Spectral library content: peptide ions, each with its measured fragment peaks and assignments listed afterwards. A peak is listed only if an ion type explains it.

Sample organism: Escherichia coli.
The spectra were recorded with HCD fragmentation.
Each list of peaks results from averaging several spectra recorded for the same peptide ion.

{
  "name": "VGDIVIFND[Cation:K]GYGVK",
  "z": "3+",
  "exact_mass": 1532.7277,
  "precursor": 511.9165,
  "ms2": [[120.08, 58, "immonium F"], [129.10, 100, "a2"], [130.09, 81, "y1-NH3"], [136.08, 51, "immonium Y"], [147.11, 66, "y1"], [157.10, 23, "b2"], [272.12, 14, "b3"], [278.11, 12, "int GYG"], [286.14, 36, "int GDI"], [303.20, 14, "y3"], [385.21, 10, "b4"], [516.73, 11, "y9-H2O^2"], [517.23, 11, "y9-NH3^2"], [523.29, 21, "y5"], [525.73, 12, "y9^2"], [566.26, 13, "y10-H2O^2"], [566.75, 15, "y10-NH3^2"], [575.26, 14, "y10^2"], [622.80, 21, "y11-H2O^2"], [631.80, 21, "y11^2"], [680.32, 14, "y12-H2O^2"], [708.83, 29, "y13-H2O^2"], [717.83, 29, "y13^2"], [919.36, 13, "y8-H2O"], [1032.45, 16, "y9-H2O"], [1050.46, 10, "y9"]]
}
Confidence in the match: firm, 99%

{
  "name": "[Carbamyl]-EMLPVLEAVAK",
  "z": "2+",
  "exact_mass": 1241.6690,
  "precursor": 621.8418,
  "ms2": [[102.06, 8, "immonium E"], [104.05, 17, "immonium M"], [129.10, 4, "y1-H2O"], [130.09, 1, "y1-NH3"], [145.06, 12, "a1"], [147.11, 3, "y1"], [169.13, 9, "int PV-CO"], [171.11, 1, "int AV"], [173.06, 100, "b1"], [183.15, 1, "int LP-CO"], [197.13, 9, "int PV"], [200.14, 1, "y2-H2O"], [201.12, 2, "y2-NH3"], [211.14, 1, "int LP"], [217.14, 4, "int ML-CO"], [218.15, 4, "y2"], [243.13, 1, "int LE"], [245.13, 1, "int ML"], [276.10, 9, "a2"], [300.16, 1, "int EAV"], [304.10, 45, "b2"], [310.21, 7, "int LPV"], [314.17, 5, "int LEA"], [317.22, 3, "y3"], [388.26, 7, "y4"], [389.19, 1, "a3"], [413.24, 3, "int VLEA"], [413.76, 13, "y8^2"], [417.18, 3, "b3"], [439.26, 9, "int PVLE"], [510.29, 21, "int PVLEA"], [517.30, 5, "y5"], [609.36, 12, "int PVLEAV"], [630.38, 12, "y6"], [729.45, 5, "y7"], [826.50, 62, "y8"], [939.59, 4, "y9"], [1070.63, 3, "y10"]]
}
Confidence in the match: firm, 99%

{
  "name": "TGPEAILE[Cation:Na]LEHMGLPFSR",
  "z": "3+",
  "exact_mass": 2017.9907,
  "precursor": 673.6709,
  "ms2": [[102.06, 13, "immonium E"], [104.05, 6, "immonium M"], [110.07, 100, "immonium H"], [112.09, 5, "immonium R-NH3"], [120.08, 19, "immonium F"], [127.09, 6, "int GP-CO"], [131.08, 7, "a2"], [143.12, 6, "int GL-CO"], [155.08, 7, "int GP"], [158.09, 8, "y1-NH3"], [159.08, 9, "b2"], [171.11, 6, "int GL"], [175.12, 40, "y1"], [199.11, 10, "int PE-CO"], [215.14, 7, "int LE-CO"], [227.10, 11, "int PE"], [228.13, 6, "a3"], [243.13, 6, "int LE"], [245.13, 12, "y2-NH3"], [262.15, 5, "y2"], [267.11, 6, "int EH"], [269.11, 5, "int HM"], [298.14, 9, "int PEA"], [472.74, 12, "y8^2"], [489.25, 21, "y4-NH3"], [506.27, 54, "y4"], [606.80, 13, "b11^2"], [619.36, 9, "y5"], [676.38, 78, "y6"], [700.83, 7, "b13^2"], [725.86, 12, "y12^2"], [782.40, 13, "y13^2"], [805.41, 7, "a8"], [807.42, 57, "y7"], [817.92, 20, "y14^2"], [833.40, 23, "b8"], [873.43, 6, "y15-H2O^2"], [882.44, 18, "y15^2"], [918.49, 8, "a9"], [930.97, 10, "y16^2"], [944.48, 15, "y8"], [946.49, 11, "b9"], [959.48, 8, "y17^2"], [1047.53, 27, "a10"], [1075.53, 41, "b10"]]
}
Confidence in the match: firm, 99%